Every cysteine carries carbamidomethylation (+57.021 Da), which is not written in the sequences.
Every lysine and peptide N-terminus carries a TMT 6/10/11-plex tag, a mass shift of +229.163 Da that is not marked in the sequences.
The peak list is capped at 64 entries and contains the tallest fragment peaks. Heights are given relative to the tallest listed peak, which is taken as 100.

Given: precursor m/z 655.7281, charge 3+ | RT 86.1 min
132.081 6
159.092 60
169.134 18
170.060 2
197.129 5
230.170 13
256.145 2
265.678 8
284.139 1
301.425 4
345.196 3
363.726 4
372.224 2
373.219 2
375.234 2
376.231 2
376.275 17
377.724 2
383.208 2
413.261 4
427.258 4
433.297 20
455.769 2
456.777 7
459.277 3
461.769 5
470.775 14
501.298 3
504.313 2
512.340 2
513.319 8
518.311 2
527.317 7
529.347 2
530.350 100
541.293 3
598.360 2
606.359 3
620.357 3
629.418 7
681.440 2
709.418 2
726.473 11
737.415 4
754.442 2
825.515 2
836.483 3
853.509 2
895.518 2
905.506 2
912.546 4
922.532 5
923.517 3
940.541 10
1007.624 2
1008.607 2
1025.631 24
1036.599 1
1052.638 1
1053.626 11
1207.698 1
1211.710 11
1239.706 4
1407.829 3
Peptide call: DRGPVVSLWPVPGK
Posterior probability: 99%
Also possible: none close
Modified residues: only the fixed ones
Calculated monoisotopic mass: 1964.1613 Da
Backbone bonds with an ion: 11 of 13
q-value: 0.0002
Protein's organism: Mus musculus
Residues the ladder does not order: G3-V5
Labelled peaks: 530.350: y3 | 159.092: imm(W) | 1025.631: y7 | 433.297: y2 | 169.134: internal PV-CO | 376.275: y1 | 470.775: b7²⁺ | 230.170: whole tag | 726.473: y5 | 1211.710: a9 | 1053.626: b8 | 940.541: b7 | 513.319: y7²⁺ | 265.678: y3²⁺ | 629.418: y4 | 527.317: b8²⁺ | 456.777: y6²⁺ | 461.769: b7-H2O²⁺ | 197.129: internal PV | 922.532: b7-H2O | 912.546: y6 | 737.415: b5-NH3 | 1239.706: b9 | 427.258: b6²⁺ | 620.357: b9²⁺ | 501.298: b2 | 923.517: b7-NH3 | 541.293: b3-NH3 | 836.483: b6-NH3 | 345.196: b1 | 377.724: b5²⁺ | 383.208: internal WPV | 825.515: a6 | 853.509: b6 | 518.311: b8-H2O²⁺ | 754.442: b5 | 1008.607: y7-NH3 | 895.518: y6-NH3 | 709.418: b11-H2O²⁺ | 512.340: y3-H2O | 256.145: internal WP-CO | 284.139: internal WP | 1036.599: b8-NH3

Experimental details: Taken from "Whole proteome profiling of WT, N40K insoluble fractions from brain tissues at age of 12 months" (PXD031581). Sample species: Mus musculus. Recorded for this sample: run type: fraction series; material: hippocampus; time: 12 months of age; extract: RIPA-insoluble fraction (8 M urea, 2% SDS); tmt mix: wild type and N40K transgenic; fraction: 28. Protease: trypsin. Tandem mass spectra were obtained on Q Exactive HF by means of HCD fragmentation.